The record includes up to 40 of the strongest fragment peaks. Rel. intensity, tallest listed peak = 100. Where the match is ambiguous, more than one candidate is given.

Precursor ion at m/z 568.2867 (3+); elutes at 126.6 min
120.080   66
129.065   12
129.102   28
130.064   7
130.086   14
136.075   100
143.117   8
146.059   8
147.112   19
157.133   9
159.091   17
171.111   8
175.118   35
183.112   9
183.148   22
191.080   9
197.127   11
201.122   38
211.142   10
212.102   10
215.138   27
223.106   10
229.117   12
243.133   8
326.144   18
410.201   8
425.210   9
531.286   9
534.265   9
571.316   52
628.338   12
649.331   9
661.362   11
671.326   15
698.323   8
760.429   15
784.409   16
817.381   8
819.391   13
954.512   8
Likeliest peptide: ELYTQNGILHMLDR
Estimated probability: 90%
Modifications: none | Formula: C74H119N21O23S | Calculated mass: 1701.8508 Da | Intensity explained: 32% | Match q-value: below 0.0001 | Protein: RNA polymerase II subunit A C-terminal domain phosphatase SSU72 (SSU72L6, A0A671TGL8) | Protein positions: 74-87 | Taxon: Sparus aurata | Neutral mass: 1701.838 Da | Order not fixed by the main ion series: E1-L2, T4-N6, G7-I8, M11-D13
Labelled peaks: Imm-Y 136.075, y1 175.118, a2 215.138, b2 243.133, y4 534.265, y11 2+ 649.331, y5 671.326, y6 784.409, y8 954.512

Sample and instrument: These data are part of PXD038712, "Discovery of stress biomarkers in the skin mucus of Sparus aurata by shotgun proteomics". In terms of species, the sample is from Sparus aurata. Conditions of this sample: material: skin mucus; treatment: hypoxia. The protease used was trypsin. Tandem mass spectra were obtained on Q Exactive.